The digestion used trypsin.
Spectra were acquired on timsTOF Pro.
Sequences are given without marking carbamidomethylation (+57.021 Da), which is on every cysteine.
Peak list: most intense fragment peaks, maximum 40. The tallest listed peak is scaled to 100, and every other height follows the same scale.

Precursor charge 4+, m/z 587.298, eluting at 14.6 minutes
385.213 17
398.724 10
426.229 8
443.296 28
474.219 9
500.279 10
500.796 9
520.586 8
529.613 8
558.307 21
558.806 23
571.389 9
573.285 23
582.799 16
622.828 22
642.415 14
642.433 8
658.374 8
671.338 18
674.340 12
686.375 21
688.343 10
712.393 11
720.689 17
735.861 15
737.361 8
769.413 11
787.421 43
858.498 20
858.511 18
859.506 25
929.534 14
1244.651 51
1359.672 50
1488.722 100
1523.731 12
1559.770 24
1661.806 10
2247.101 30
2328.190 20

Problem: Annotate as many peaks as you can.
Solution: 443.296 = y4+ | 571.389 = y5+ | 642.433 = y6+ | 858.511 = y8+ | 929.534 = y9+ | 500.796 = y10++ | 558.307 = y11++ | 1244.651 = y12+ | 622.828 = y12++ | 1359.672 = y13+ | 1488.722 = y14+ | 1559.770 = y15+ | 520.586 = y15+++ | 720.689 = y20+++ | 2247.101 = y21+ | 573.285 = b5+ | 686.375 = b6+ | 787.421 = b7+ | 671.338 = y13-H2O++ | 735.861 = y14-H2O++ | 426.229 = b4-H2O+ | 769.413 = b7-H2O+ | 385.213 = b7-H2O++ | 658.374 = a6+ | 582.799 = precursor-H2O++++ | 474.219 = int SKEE | 558.806 = y11++ isotope

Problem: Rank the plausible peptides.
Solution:
- VSKEELTAEDEDAASEAKPAKK [very high, 99%]

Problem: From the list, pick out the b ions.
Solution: b5, b6 and b7.

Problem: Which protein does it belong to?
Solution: Trigger factor (tig, Q57DK9), residues 435 to 456.

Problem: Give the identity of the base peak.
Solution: The ion observed at m/z 1488.722 is y14+. It represents the last 14 residues (EDEDAASEAKPAKK), charge 1+.